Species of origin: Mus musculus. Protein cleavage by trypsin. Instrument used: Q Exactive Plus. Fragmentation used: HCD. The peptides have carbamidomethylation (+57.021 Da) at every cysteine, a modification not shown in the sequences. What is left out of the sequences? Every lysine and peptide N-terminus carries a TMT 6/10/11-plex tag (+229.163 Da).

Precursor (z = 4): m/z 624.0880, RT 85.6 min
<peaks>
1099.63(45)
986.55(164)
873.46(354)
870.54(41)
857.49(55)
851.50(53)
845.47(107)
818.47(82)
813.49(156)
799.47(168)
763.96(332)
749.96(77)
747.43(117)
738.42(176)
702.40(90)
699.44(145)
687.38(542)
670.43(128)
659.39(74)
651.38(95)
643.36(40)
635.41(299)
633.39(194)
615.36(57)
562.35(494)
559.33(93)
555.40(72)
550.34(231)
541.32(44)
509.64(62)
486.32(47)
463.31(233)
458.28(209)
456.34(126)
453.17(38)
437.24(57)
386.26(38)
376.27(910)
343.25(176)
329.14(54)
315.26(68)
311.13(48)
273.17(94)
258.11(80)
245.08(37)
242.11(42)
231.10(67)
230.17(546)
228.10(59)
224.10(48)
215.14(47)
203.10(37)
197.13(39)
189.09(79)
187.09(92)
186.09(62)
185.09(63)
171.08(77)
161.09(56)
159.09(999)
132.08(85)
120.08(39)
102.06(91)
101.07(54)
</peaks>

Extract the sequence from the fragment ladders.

The precursor has m/z 624.0880 and charge 4+, which gives a neutral mass of 2492.323 Da.

From a start of water plus a proton (19.018), the y ions read from the C-terminal end:
y1 376.27: +357.25 = K(+229.16)
y2 562.35: +186.08 = W
y3 633.39: +71.04 = A
y4 747.43: +114.04 = N
y5 818.47: +71.04 = A
Whole peptide (MH+) minus the last y ion: 1674.86 = an unresolved gap

b series, N-terminal end first, starting from the mass of a proton (1.007):
b1 343.25: +342.24 = L/I with the terminal +229.16
b2 458.28: +115.03 = a gap consistent with D
b3 559.33: +101.05 = T
b4 687.38: +128.05 = Q
b5 873.46: +186.08 = W
b6 986.55: +113.09 = L/I
b7 1099.63: +113.08 = L/I

The complement of y 818.47 lies 576.24 from b 1099.63: an unresolved gap

The steps fix L{115.03}TQWLL{576.24}ANAWK, where a mass stands for residues that they leave open. Mass does not tell L from I, so L stands for either.

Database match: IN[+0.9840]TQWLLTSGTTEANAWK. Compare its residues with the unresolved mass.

115.03 = N[+0.9840] (calculated 115.027)
576.24 = TSGTTE (calculated 576.239)
The peptide's calculated mass is 2492.332 Da.

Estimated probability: 99%
Fragment matches:
| m/z | ion |
|---|---|
| 376.27 | y1 |
| 562.35 | y2 |
| 633.39 | y3 |
| 747.43 | y4 |
| 818.47 | y5 |
| 343.25 | b1 |
| 458.28 | b2 |
| 559.33 | b3 |
| 687.38 | b4 |
| 873.46 | b5 |
| 986.55 | b6 |
| 1099.63 | b7 |
| 273.17 | y2-NH3²⁺ |
| 541.32 | b3-H2O |
| 315.26 | a1 |
| 659.39 | a4 |
| 845.47 | a5 |
| 161.09 | internal-TS-CO |
| 171.08 | internal-TS-H2O |
| 185.09 | internal-TT-H2O |
| 186.09 | internal-AN |
| 189.09 | internal-TS |
| 197.13 | internal-LT-H2O |
| 203.10 | internal-TT |
| 215.14 | internal-LT |
| 231.10 | internal-TE |
| 101.07 | immonium Q |
| 102.06 | immonium E |
| 159.09 | immonium W |
| 230.17 | intact tag |